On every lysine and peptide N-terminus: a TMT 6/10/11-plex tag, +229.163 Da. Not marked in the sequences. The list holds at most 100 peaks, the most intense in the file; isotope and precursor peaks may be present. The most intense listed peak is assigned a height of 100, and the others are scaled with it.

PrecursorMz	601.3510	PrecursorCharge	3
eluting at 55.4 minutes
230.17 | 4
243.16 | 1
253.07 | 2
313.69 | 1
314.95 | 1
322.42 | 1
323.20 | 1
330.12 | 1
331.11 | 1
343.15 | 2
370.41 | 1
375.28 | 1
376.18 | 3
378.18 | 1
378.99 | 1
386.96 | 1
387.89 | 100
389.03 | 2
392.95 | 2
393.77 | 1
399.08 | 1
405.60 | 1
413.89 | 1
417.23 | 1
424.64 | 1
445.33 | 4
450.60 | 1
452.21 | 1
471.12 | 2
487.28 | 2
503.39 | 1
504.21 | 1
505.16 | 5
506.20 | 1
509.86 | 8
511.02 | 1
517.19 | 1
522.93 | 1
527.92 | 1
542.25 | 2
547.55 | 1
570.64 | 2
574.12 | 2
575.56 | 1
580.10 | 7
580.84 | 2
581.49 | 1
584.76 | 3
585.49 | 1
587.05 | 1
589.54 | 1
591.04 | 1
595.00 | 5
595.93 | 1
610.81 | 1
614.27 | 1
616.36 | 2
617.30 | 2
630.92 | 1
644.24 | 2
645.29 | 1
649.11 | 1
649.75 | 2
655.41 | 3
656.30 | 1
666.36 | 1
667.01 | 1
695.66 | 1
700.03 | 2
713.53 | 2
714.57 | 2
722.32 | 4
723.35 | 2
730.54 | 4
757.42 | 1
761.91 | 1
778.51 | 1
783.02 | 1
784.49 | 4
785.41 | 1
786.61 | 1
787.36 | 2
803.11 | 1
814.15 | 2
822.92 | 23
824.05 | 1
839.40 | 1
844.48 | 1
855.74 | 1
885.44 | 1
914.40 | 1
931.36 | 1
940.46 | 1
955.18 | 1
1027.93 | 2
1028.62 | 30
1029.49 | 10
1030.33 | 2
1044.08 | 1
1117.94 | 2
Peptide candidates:
#1 IQALEEDLREK (confidence 0.99)
Modified residues: only the fixed ones
Molecular formula: C73[13C]8H138N18[15N]2O25
Theoretical neutral mass: 1801.0351 Da
Share of listed intensity explained: 57%
Bond coverage: 8 of 10
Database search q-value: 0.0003
Taxon: Homo sapiens
Assigned peaks: y(1) (376.18), y(2) (505.16), y(4)++ (387.89), y(5)++ (445.33), y(6)++ (509.86), y(10)++ (730.54), b(3) (542.25), b(4) (655.41), b(5) (784.49), b(7) (1028.62), y(2) 13C (506.20), b(4) 13C (656.30), b(5) 13C (785.41), b(7) 13C (1029.49)

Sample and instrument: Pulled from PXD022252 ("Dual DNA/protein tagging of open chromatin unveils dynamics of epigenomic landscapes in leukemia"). Sample source (organism): Homo sapiens. Biotin-labelled nuclear lysates enriched on streptavidin beads, on-bead LysC/trypsin digestion, TMT labelling, pooling, basic reversed-phase fractionation into 24 fractions; nanoLC on Accucore C18, Orbitrap Fusion with SPS-MS3 TMT quantification. Experimental condition: material: nuclear lysate; extract: streptavidin enrichment of biotin-tagged chromatin proteins. Peptides were produced with trypsin as the protease. Mass spectrometer: LTQ Orbitrap. Fragmentation method: CID. Fragment tolerance: 0.5 m/z.